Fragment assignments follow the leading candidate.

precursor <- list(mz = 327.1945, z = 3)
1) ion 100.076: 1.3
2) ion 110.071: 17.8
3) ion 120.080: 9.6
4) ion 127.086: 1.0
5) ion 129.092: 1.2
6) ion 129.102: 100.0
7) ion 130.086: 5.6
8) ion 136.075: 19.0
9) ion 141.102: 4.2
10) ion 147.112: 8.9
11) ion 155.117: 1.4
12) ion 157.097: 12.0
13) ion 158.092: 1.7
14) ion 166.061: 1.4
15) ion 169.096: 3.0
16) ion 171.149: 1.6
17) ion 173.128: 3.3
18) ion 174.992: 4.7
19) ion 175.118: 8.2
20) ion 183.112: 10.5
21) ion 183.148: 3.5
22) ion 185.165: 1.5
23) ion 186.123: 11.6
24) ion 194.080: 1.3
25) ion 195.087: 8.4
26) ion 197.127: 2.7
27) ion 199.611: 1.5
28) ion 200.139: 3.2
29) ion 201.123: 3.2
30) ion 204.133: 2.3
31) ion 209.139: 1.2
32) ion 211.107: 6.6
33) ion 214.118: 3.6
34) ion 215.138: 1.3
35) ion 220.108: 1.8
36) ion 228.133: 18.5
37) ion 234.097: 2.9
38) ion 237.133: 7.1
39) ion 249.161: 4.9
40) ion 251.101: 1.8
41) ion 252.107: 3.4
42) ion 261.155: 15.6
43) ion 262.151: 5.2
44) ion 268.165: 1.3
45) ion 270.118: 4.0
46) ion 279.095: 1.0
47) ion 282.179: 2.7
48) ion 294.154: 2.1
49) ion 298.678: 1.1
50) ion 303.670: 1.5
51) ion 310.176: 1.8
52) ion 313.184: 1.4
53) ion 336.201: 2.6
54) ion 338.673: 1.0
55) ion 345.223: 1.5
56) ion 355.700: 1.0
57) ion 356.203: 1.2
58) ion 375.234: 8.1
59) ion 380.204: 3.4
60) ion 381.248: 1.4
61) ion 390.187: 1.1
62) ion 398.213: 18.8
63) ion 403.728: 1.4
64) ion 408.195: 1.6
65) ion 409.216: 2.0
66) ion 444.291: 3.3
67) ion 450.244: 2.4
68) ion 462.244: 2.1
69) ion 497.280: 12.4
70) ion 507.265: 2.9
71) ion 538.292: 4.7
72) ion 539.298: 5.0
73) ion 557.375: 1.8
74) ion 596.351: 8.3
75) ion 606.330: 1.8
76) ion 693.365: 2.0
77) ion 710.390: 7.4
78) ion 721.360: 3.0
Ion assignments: 147.112: y1, 204.133: y2, 261.155: y3, 398.213: y4, 199.611: y4(2+), 497.280: y5, 596.351: y6, 298.678: y6(2+), 710.390: y7, 355.700: y7(2+), 157.097: b2, 130.086: y1-NH3, 186.123: y2-H2O, 380.204: y4-H2O, 693.365: y7-NH3, 403.728: y8-NH3(2+), 129.102: a2, 195.087: internal HG, 200.139: internal LN-CO, 209.139: internal VH-CO, 214.118: internal NV, 228.133: internal LN, 237.133: internal VH, 252.107: internal HGG, 294.154: internal VHG, 313.184: internal NVV, 336.201: internal VVH, 450.244: internal NVVH, 110.071: imm(H)
Best match: GVLNVVHGGK
Est. probability: 99%
Chemical formula: C43H74N14O12
Explained intensity: 64%
Backbone bonds with an ion: 8 of 9

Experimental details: The protein sample was treated with trypsin for digestion. Peptides were fragmented with HCD and the spectra were recorded on Q Exactive.